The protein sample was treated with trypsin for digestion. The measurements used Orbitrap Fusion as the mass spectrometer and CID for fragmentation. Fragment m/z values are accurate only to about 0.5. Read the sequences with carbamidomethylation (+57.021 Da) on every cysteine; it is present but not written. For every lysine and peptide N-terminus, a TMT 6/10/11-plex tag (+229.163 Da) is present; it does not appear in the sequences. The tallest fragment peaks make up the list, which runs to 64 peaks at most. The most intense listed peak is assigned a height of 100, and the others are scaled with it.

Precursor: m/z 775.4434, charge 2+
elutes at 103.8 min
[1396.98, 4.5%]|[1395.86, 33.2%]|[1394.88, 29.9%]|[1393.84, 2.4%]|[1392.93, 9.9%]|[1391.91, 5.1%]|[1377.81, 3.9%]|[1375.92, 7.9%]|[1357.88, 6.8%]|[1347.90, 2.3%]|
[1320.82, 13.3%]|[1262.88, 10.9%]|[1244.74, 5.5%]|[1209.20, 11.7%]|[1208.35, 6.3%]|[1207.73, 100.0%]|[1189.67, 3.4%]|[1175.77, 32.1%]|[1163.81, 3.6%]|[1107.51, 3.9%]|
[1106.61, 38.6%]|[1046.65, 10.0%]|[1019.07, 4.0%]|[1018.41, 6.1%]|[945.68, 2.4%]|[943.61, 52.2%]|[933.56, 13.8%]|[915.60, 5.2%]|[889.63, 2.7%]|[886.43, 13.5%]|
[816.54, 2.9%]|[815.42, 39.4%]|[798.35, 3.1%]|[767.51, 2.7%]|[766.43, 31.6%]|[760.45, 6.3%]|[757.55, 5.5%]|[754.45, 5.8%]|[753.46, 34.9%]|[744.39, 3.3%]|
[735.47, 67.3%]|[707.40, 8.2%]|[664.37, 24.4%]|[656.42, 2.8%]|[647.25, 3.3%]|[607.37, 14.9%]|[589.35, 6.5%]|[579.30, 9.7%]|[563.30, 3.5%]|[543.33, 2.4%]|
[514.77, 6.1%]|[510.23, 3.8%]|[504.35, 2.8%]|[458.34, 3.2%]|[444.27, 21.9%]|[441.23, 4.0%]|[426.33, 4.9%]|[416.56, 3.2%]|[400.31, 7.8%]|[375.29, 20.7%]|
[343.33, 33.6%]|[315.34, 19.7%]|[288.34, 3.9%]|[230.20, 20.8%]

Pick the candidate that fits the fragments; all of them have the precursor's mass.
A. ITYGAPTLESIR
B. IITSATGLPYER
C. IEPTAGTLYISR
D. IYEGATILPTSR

Answer: A, ITYGAPTLESIR.

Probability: 0.99
Fragment annotation: y2 288.34, y3 375.29, y4 504.35, y7 815.42, y8 886.43, y9 943.61, y10 1106.61, y11 1207.73, b1 343.33, b2 444.27, b3 607.37, b4 664.37, b5 735.47, b7 933.56, b8 1046.65, b9 1175.77, b10 1262.88, b11 1375.92, y11-H2O 1189.67, b2-H2O 426.33, b3-H2O 589.35, b7-H2O 915.60, b10-H2O 1244.74, b11-H2O 1357.88, a1 315.34, a3 579.30, a5 707.40, a11 1347.90, p-H2O²⁺ 766.43, y7+i 816.54, y10+i 1107.51